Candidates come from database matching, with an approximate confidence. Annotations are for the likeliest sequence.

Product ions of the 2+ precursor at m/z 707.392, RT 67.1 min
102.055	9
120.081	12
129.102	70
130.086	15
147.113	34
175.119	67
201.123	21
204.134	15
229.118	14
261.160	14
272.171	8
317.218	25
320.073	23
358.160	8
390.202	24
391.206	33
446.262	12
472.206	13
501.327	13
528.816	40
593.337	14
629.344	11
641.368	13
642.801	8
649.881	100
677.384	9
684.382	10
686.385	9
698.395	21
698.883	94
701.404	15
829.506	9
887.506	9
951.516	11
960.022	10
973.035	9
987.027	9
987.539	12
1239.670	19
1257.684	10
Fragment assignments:
175.12: y1 +R
501.33: y4 +VAR
701.40: y6 +AE
829.51: y7 +K
528.82: y9++ +NL
593.34: y10++ +E
649.88: y11++ +L
229.12: b2 +DL
358.16: b3 +E
472.21: b4 +N
1239.67: b11
684.38: y6-NH3
641.37: y11-NH3++
201.12: a2
698.40: precursor-H2O++
698.88: precursor-NH3++
102.06: Imm-E
Peptide call: DLENLKAEVARR (prob. 99%)
Elemental formula: C59H104N20O20; Monoisotopic mass: 1412.7736 Da; Cleavages seen: 8 of 11; Neutral mass: 1412.769 Da; Stretches of unproven order: A7-E8, V9-R11

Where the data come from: The study's record names Homo sapiens and Mus musculus. Cleaved with trypsin. Spectra from Q Exactive.